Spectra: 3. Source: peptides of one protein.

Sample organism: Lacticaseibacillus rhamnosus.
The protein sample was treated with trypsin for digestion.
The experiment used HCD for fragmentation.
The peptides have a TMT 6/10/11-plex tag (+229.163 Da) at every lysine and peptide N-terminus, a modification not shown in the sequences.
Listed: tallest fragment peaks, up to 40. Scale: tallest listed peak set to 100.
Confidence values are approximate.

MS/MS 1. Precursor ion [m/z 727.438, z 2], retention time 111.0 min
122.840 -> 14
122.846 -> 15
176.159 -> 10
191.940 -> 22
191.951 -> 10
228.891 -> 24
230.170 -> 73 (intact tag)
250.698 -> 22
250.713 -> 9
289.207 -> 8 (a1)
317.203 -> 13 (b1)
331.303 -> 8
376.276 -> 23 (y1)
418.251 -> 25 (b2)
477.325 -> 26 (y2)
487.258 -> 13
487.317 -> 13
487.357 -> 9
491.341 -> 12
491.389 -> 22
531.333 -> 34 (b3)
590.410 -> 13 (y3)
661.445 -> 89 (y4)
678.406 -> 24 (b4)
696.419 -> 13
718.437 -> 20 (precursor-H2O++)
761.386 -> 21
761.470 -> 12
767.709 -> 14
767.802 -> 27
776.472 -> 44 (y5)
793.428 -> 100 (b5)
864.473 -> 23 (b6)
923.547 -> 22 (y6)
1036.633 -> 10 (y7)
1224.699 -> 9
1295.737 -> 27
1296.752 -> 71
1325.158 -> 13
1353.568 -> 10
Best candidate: STLFN(deam)AITK (0.99)

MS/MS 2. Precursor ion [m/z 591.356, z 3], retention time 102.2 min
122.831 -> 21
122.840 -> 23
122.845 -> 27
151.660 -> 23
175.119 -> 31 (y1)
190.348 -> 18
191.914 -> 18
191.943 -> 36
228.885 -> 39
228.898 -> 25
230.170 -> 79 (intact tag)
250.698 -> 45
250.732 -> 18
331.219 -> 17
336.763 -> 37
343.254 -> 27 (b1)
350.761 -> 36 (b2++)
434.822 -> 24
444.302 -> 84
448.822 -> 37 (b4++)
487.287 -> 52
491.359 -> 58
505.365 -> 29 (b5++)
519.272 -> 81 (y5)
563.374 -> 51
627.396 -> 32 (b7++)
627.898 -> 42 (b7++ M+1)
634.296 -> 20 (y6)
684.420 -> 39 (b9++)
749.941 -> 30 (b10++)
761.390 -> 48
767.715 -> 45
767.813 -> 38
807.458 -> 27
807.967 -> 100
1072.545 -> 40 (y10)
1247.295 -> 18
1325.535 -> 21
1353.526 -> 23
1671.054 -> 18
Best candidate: IKPVLEN(deam)GGMVR (0.99)

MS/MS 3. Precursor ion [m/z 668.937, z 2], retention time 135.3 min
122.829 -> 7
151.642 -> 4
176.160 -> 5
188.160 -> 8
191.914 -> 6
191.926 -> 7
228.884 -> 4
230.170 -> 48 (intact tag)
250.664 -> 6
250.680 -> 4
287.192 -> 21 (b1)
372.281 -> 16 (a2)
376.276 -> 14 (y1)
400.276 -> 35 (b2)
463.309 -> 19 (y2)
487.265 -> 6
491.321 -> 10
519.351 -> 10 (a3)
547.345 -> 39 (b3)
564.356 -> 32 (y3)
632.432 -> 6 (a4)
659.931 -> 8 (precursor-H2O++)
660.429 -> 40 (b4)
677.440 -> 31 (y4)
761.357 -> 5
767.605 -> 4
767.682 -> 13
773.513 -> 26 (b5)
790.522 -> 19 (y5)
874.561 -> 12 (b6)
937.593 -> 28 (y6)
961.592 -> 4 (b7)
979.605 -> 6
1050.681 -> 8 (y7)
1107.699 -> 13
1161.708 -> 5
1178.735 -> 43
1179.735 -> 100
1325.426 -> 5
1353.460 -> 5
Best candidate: GLFLLTSK (0.99)

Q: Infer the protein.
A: Ribosome-binding ATPase YchF (ychF, A0A0D6U9B0).

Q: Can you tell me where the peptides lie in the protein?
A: STLFNAITK (16-24), IKPVLENGGMVR (170-181), GLFLLTSK (195-202).

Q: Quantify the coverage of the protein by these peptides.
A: 29 of 368 residues; coverage 8%.